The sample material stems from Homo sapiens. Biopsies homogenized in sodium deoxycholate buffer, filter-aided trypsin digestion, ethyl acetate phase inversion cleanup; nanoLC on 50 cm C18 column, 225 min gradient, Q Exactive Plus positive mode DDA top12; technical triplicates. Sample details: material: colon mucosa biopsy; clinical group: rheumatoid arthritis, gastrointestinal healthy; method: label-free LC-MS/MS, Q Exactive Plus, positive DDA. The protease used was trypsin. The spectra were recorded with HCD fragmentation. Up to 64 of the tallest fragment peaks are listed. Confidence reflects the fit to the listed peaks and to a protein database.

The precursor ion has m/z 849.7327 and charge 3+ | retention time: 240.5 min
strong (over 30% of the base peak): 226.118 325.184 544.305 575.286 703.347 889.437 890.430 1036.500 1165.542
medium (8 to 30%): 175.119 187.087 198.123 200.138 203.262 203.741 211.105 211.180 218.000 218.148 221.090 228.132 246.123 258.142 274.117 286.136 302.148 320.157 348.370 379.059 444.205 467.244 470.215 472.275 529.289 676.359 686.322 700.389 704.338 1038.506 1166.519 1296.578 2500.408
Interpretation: SWGGYVLYPQVMEFWQGQTNR picked at isotope +1
Conf.: 90%
Mods: none
Formula: C118H164N30O32S
Share of listed intensity explained: 59%
Neutral mass: 2546.176 Da (M+1 peak)
Order not fixed by the main ion series: S1-W2, G3-V11, G17-N20
Fragment matches:
mz,ion
175.119,y1
575.286,y5
703.347,y6
889.437,y7
1036.500,y8
1165.542,y9
1296.578,y10
274.117,b2
686.322,y6-NH3
246.123,a2
198.123,int(PQ-CO)
200.138,int(QV-CO)
221.090,int(GY)
226.118,int(PQ)
228.132,int(QV)
325.184,int(PQV)